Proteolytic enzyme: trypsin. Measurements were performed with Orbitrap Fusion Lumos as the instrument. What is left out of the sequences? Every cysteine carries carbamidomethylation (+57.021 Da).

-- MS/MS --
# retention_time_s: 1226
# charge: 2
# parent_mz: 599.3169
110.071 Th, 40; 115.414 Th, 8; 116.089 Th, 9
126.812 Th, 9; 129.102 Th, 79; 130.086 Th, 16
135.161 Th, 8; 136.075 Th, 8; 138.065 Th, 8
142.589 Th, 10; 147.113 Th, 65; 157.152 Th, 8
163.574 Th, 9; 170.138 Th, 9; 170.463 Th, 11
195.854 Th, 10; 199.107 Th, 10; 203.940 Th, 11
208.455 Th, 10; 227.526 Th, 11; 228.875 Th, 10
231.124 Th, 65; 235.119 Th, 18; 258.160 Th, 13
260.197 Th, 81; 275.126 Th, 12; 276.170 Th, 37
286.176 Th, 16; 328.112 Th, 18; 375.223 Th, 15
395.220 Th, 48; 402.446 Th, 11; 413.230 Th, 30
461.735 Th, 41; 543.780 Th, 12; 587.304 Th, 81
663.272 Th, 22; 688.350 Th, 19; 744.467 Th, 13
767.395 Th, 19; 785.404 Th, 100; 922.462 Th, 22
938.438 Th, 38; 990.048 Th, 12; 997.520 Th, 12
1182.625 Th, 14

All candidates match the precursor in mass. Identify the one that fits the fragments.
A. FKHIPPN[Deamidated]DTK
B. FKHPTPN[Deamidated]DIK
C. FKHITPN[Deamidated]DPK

Answer B: FKHPTPN[Deamidated]DIK.

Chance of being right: 98%
Peak labels:
ion	m/z
y7+	785.404
y5+	587.304
y2+	260.197
y1-H2O+	129.102
y1+	147.113
b3-H2O+	395.220
y8++	461.735
imm. H	110.071
b8+	938.438
b2+	276.170
b3+	413.230
y8+	922.462
y7-H2O+	767.395
y6+	688.350
int. PN[Deamidated]D	328.112
int. HP	235.119
y1-NH3+	130.086
y3+	375.223
b2-H2O+	258.160
int. PT	199.107